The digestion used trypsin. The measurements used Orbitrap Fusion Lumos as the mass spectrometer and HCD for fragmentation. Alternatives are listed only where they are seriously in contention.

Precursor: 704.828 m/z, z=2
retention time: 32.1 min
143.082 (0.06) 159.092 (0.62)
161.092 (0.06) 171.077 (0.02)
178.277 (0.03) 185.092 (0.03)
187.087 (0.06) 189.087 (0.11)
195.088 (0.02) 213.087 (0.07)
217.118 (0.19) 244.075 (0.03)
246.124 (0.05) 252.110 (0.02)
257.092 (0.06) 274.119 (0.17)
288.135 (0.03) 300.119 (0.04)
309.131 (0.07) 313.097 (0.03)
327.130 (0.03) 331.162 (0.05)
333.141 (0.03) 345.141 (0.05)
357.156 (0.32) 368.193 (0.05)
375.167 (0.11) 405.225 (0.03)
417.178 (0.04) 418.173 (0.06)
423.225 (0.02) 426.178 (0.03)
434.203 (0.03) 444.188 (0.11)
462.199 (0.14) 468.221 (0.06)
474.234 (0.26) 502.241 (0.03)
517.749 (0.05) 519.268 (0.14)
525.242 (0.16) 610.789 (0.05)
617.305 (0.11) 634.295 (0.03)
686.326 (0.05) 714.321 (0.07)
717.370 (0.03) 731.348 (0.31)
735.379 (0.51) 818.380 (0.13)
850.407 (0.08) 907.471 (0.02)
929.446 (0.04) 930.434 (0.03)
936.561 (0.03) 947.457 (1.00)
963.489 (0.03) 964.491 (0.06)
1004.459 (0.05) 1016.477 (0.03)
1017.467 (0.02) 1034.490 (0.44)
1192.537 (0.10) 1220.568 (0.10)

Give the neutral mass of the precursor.
Multiplying (m/z − 1.00728) by 2 gives a neutral mass of 1407.641 Da.

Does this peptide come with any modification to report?
No, there is none to report.

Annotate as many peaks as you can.
m/z 217.118: y2 +PT
m/z 331.162: y3 +N
m/z 468.221: y4 +H
m/z 525.242: y5 +G
m/z 735.379: y7 +PI
m/z 368.193: y7^2
m/z 850.407: y8 +D
m/z 947.457: y9 +P
m/z 474.234: y9^2
m/z 1034.490: y10 +S
m/z 517.749: y10^2
m/z 1220.568: y11 +W
m/z 610.789: y11^2
m/z 189.087: b2 +ST
m/z 375.167: b3 +W
m/z 462.199: b4 +S
m/z 1192.537: b11
m/z 717.370: y7-H2O
m/z 929.446: y9-H2O
m/z 930.434: y9-NH3
m/z 1016.477: y10-H2O
m/z 1017.467: y10-NH3
m/z 171.077: b2-H2O
m/z 357.156: b3-H2O
m/z 444.188: b4-H2O
m/z 161.092: a2
m/z 434.203: a4
m/z 185.092: int SP
m/z 195.088: int GH
m/z 213.087: int PD
m/z 246.124: int WS-CO
m/z 252.110: int HN
m/z 274.119: int WS
m/z 288.135: int TW
m/z 300.119: int SPD
m/z 309.131: int GHN
m/z 405.225: int PIGH
m/z 423.225: int PDPI
m/z 519.268: int PIGHN
m/z 617.305: int PDPIGH
m/z 159.092: imm. W

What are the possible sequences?
STWSPDPIGHNPT (0.99)

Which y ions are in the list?
y2, y3, y4, y5, y7, y8, y9, y10 and y11.